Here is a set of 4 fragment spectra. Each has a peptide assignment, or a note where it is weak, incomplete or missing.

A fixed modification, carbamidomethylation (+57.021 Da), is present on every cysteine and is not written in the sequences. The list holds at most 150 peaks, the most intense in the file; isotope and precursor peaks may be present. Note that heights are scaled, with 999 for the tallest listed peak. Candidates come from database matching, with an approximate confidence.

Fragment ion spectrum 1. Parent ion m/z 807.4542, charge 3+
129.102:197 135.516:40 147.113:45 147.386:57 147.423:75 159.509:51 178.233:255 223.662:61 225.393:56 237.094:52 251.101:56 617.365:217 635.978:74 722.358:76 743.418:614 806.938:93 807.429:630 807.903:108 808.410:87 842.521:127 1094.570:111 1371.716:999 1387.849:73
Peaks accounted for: none
Possible peptides: no reliable match

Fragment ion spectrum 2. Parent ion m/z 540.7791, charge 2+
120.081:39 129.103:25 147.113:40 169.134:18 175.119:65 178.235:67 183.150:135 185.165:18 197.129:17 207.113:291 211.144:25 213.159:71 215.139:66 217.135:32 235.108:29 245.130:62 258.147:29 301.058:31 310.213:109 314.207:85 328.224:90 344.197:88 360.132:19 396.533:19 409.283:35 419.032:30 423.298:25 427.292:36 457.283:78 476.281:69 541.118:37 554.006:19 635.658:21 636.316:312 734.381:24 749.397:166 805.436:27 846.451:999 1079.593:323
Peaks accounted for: y1 +R (175.119), y4 +SLT (476.281), y5 +C (636.316), y6 +L (749.397), y7 +P (846.451), b2 +SF (235.108), a2 (207.113), internal-PL-CO (183.150), internal-LT-H2O (197.129), internal-PL (211.144), internal-LT (215.139), internal-FP-CO (217.135), internal-FP (245.130), Imm-F (120.081)
Possible peptides:
- SFPLCSLTR (probable, 95%)
Calculated monoisotopic mass: 1079.5434 Da | Bond coverage: 5 of 8

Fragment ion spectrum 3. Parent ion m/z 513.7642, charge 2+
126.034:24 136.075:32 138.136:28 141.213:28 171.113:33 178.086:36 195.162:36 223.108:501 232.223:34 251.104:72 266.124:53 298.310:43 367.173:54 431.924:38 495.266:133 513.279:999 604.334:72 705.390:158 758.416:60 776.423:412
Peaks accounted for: y5 (604.334), y6 +T (705.390), y7 +A (776.423), b2 +SY (251.104), y7-H2O (758.416), a2 (223.108), Imm-Y (136.075)
Possible peptides:
- SYATNTTLR (likely, 80%)

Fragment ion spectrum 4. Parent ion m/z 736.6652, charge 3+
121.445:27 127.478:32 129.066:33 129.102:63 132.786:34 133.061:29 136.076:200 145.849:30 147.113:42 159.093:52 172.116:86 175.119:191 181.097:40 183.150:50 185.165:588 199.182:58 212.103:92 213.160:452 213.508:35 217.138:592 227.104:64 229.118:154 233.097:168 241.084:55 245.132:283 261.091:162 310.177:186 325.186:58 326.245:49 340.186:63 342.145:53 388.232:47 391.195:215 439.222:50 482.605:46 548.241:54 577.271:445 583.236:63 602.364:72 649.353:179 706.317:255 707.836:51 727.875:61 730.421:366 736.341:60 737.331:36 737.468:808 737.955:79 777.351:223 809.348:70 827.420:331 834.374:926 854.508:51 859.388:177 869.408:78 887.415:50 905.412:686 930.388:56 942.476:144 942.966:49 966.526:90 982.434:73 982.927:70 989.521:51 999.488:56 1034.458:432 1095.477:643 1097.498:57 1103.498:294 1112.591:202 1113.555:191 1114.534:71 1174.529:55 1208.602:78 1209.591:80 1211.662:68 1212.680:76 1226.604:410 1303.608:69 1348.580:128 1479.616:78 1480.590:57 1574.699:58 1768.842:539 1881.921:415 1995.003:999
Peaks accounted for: none
Possible peptides: no peptide assigned

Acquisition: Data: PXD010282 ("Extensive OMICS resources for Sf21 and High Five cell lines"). Species listed for the study: Spodoptera frugiperda and Trichoplusia ni. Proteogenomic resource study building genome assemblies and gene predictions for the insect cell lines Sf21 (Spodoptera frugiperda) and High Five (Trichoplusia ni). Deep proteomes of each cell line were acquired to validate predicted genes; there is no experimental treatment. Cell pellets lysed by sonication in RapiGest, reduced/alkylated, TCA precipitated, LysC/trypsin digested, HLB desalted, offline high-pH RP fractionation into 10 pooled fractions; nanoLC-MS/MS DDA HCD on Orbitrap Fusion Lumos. Digestion: trypsin. Where isotope peaks gave a fragment's charge, it was converted to its singly charged m/z.